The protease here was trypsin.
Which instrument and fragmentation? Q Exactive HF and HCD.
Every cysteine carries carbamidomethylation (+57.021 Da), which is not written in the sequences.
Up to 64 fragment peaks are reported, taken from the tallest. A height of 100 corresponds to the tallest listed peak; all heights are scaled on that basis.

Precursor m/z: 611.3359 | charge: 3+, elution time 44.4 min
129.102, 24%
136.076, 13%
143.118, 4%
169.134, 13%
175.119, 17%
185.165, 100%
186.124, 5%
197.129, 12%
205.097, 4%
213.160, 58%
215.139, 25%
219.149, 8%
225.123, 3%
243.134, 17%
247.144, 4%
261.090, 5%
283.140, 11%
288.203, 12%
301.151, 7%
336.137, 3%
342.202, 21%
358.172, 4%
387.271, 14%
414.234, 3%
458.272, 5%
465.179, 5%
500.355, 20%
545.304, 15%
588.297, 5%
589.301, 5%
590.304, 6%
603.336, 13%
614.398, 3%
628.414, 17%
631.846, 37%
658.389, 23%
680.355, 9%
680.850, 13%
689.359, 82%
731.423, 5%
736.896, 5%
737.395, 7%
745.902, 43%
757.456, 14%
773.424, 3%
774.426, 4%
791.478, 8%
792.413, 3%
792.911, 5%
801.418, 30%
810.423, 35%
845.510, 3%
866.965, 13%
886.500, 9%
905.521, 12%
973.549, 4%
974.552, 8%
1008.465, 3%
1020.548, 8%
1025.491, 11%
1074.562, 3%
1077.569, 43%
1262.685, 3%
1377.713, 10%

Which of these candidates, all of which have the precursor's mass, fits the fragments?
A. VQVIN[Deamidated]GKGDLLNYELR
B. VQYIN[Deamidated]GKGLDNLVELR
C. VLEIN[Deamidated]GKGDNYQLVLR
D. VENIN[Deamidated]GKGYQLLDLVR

C, which is VLEIN[Deamidated]GKGDNYQLVLR.

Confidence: 99%
Assignments:
imm Y 136.076
y1 175.119
a2 185.165
int. GK 186.124
b2 213.160
int. LE-CO 215.139
int. LE-H2O 225.123
int. LE 243.134
y2 288.203
int. N[Deamidated]GK 301.151
b3 342.202
int. N[Deamidated]GKG 358.172
y3 387.271
int. IN[Deamidated]GK 414.234
y4 500.355
y10++ 603.336
y5 628.414
y11++ 631.846
y12-H2O++ 680.355
y12-NH3++ 680.850
y12++ 689.359
y13-H2O++ 736.896
y13-NH3++ 737.395
y13++ 745.902
y6 791.478
y14-H2O++ 801.418
y14++ 810.423
y15++ 866.965
y7 905.521
y8 1020.548
y9 1077.569
y11 1262.685
y12 1377.713